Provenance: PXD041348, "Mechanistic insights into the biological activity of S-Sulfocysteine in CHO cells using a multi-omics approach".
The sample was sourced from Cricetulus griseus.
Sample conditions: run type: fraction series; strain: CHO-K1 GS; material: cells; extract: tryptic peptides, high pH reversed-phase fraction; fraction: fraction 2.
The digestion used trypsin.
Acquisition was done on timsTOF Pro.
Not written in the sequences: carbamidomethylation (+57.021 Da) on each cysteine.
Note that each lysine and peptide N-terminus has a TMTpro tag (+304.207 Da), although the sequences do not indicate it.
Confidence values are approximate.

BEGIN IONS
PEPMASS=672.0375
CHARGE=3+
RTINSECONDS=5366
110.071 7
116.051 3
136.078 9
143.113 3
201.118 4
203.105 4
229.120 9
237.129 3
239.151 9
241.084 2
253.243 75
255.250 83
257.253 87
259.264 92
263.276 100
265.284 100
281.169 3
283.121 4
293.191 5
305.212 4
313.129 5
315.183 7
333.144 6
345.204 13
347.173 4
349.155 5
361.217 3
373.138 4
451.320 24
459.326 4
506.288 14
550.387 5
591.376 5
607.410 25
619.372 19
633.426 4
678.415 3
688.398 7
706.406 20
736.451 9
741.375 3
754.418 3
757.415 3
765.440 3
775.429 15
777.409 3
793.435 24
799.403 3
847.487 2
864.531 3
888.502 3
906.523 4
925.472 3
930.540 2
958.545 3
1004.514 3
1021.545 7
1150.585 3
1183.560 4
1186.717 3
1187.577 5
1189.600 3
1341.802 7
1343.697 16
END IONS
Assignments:
305.212 cleaved tag
451.320 y1
506.288 b2
550.387 y2
591.376 a3
607.410 y3
619.372 b3
688.398 b4-H2O
706.406 b4
736.451 y4
765.440 a5
775.429 b5-H2O
793.435 b5
847.487 y5-NH3
888.502 b6-H2O
906.523 b6
1004.514 b7-NH3
1021.545 b7
1150.585 b8
Candidate: SNLSSLDEQEGVK (almost certain)
PTMs: only the fixed ones | Molecular formula: C73[13C]14H146N18[15N]4O31 | Precursor mass error: +1.6 ppm | Precursor neutral mass: 2013.091 Da